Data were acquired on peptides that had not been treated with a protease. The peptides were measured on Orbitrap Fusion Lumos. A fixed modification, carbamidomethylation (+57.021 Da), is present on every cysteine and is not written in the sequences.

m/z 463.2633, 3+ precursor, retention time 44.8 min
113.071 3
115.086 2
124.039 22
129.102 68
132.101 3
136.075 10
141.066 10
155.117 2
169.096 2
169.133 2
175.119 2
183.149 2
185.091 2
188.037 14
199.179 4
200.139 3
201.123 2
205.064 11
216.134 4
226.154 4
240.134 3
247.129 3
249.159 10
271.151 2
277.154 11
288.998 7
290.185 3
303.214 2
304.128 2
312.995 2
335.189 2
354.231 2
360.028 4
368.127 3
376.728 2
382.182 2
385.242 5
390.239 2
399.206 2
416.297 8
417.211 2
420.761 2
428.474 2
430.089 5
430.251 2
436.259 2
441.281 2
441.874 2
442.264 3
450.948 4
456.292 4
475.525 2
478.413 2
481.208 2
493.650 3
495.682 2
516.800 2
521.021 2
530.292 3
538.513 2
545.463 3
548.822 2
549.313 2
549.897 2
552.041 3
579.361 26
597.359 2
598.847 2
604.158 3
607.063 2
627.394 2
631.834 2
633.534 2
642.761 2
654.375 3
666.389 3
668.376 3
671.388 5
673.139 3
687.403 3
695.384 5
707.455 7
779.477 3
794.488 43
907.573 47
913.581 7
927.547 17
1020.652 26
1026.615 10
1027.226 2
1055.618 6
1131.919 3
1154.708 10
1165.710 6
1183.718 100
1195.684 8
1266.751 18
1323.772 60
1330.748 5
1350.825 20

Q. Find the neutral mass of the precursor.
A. The calculation (m/z − 1.00728) × 3 returns 1386.768 Da.

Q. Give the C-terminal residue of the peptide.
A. Lysine, written K.

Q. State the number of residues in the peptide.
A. The peptide has 11 residues.

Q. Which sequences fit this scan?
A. GM(ox)YLISKYIRK (confident)

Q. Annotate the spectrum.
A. y9+ = 1183.718, y1-H2O+ = 129.102, y7+ = 907.573, y6+ = 794.488, y8+ = 1020.652, y4+ = 579.361, y10-CH4SO+ = 1266.751, b2+ = 205.064, b2-CH4SO+ = 141.066, imm Y = 136.075, y3+ = 416.297, y5+ = 707.455, y9-H2O+ = 1165.710, y10+ = 1330.748, y4++ = 290.185, b3+ = 368.127, y3-NH3++ = 200.139, y2+ = 303.214, b3-CH4SO+ = 304.128, y5++ = 354.231, internal YLI = 390.239, b4+ = 481.208, b4-CH4SO+ = 417.211

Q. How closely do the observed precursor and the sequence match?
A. Computed m/z 463.2637, giving -0.9 ppm error.

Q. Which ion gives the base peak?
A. For m/z 1183.718, the assignment is y9+: the last 9 residues (YLISKYIRK), charge 1+.

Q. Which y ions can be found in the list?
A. y2, y3, y4, y5, y6, y7, y8, y9 and y10.